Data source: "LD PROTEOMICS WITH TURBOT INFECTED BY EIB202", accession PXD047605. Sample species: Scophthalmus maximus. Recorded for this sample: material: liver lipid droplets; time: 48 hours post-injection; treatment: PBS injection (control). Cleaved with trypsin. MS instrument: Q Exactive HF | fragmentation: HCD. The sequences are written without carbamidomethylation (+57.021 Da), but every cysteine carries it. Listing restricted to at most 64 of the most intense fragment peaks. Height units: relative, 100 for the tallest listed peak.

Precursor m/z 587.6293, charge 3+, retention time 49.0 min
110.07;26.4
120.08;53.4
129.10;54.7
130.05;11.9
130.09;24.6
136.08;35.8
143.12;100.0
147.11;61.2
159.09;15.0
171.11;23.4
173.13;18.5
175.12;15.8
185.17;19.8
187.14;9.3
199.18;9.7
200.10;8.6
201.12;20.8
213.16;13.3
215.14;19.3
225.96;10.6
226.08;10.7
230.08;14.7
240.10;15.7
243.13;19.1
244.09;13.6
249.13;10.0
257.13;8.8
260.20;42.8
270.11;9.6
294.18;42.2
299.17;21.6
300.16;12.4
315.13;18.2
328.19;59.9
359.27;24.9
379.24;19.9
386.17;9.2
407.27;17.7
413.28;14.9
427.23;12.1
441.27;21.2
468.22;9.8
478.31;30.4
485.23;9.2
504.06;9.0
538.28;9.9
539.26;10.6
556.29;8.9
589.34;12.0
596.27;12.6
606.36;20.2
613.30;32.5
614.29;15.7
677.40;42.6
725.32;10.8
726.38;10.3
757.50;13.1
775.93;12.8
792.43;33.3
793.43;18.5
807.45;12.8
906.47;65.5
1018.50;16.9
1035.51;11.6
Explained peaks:
- 147.11: y1 +K
- 294.18: y2 +F
- 407.27: y3 +L
- 478.31: y4 +A
- 606.36: y5 +Q
- 677.40: y6 +A
- 792.43: y7 +D
- 906.47: y8 +N
- 1035.51: y9 +E
- 171.11: b2 +GI
- 299.17: b3 +Q
- 427.23: b4 +Q
- 613.30: b6 +GE
- 726.38: b7 +I
- 129.10: y1-H2O
- 130.09: y1-NH3
- 589.34: y5-NH3
- 1018.50: y9-NH3
- 596.27: b6-NH3
- 143.12: a2
- 200.10: internal AQ
- 215.14: internal EI-CO
- 226.08: internal EN-H2O
- 230.08: internal ND
- 243.13: internal EI
- 244.09: internal EN
- 257.13: internal QQ
- 300.16: internal GEI
- 315.13: internal QGE
- 386.17: internal DAQA
- 120.08: Imm-F
Peptide: GIQQGEIENDAQALFK, confident, 99%
PTMs: none
Elemental formula: C76H121N21O27
Monoisotopic mass: 1759.8741 Da
Explained intensity: 60%
Measured neutral mass: 1759.866 Da
Order not fixed by the main ion series: G1-I2, G5-E6